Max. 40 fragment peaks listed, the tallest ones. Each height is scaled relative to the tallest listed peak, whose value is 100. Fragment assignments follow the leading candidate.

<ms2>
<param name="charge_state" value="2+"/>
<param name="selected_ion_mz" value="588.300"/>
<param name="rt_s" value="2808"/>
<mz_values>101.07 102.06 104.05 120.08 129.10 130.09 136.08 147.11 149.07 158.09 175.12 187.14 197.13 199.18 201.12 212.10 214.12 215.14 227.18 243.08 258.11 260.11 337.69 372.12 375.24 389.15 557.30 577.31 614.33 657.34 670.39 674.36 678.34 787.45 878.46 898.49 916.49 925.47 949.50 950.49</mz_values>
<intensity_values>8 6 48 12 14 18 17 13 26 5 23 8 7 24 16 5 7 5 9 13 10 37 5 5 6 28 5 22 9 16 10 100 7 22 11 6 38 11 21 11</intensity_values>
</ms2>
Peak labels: 175.12 is y1 | 577.31 is y5 | 674.36 is y6 | 337.69 is y6^2+ | 787.45 is y7 | 916.49 is y8 | 260.11 is b2 | 389.15 is b3 | 158.09 is y1-17 | 657.34 is y6-17 | 898.49 is y8-18 | 243.08 is b2-17 | 372.12 is b3-17 | 258.11 is internal QE | 101.07 is imm(Q) | 102.06 is imm(E) | 104.05 is imm(M) | 120.08 is imm(F)
Proposed peptide: MQELPPFSAR, 99%
PTMs: none | Formula: C52H82N14O15S | Theoretical neutral mass: 1174.5805 Da | Intensity explained: 61% | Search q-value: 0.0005 | Precursor neutral mass: 1174.585 Da

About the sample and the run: Recorded for this sample: organism: Treponema sp. T19; material: cell pellet. The digesting enzyme was trypsin. Instrument = Q Exactive.